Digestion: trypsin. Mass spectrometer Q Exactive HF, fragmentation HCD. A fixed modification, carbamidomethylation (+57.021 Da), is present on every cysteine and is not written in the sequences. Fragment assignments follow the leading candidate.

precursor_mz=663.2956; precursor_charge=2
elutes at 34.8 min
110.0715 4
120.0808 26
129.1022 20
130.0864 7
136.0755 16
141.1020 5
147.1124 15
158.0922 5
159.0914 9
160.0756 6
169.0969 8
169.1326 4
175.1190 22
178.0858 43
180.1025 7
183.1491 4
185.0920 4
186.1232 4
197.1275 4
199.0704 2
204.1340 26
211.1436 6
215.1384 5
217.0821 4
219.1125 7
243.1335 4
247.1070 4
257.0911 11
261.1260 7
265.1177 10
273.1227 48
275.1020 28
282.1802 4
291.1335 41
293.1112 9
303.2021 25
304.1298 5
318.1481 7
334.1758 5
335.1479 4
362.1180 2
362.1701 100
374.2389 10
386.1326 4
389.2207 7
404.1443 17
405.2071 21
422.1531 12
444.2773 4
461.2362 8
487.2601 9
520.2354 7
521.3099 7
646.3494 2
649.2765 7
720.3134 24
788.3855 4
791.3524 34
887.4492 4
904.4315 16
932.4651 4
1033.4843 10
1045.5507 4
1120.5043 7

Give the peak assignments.
y1 at 175.1190, y3 at 405.2071, y4 at 520.2354, y5 at 649.2765, y6 at 720.3134, y7 at 791.3524, y8 at 904.4315, y9 at 1033.4843, y10 at 1120.5043, b2 at 293.1112, b3 at 422.1531, y1-NH3 at 158.0922, b2-H2O at 275.1020, b3-H2O at 404.1443, a1 at 178.0858, a2 at 265.1177, imm. Y at 136.0755

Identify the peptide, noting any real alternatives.
1) [+42.0106]-YSELAAEDTER | fairly confident